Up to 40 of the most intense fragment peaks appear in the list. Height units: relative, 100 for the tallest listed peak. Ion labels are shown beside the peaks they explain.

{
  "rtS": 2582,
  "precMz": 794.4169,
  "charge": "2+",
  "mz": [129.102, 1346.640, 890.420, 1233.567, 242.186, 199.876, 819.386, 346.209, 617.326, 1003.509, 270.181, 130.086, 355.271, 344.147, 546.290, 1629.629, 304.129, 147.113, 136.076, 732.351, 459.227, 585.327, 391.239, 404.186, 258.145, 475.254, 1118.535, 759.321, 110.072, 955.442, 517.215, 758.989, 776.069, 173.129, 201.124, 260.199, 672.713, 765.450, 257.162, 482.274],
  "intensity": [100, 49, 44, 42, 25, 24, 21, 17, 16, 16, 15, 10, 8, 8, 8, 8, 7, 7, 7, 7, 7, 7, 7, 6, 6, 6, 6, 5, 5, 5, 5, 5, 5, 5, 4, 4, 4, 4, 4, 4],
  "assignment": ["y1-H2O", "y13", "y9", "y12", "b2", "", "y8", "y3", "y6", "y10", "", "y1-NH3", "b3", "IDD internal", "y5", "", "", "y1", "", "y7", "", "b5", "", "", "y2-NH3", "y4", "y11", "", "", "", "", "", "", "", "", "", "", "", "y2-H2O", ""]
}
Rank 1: IKIDDIASDAAEAQK
Match probability: 99%
Chemical formula: C67H114N18O26 | Calculated monoisotopic mass: 1586.8152 Da | Precursor error: +2.6 ppm | Share of listed intensity explained: 75% | Bond coverage: 12 of 14 | Observed mass: 1586.819 Da

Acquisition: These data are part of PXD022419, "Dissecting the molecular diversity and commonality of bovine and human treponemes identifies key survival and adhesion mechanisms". Experimental condition: organism: Treponema phagedenis; material: cell pellet. Digestion was done with trypsin. The instrument was Q Exactive.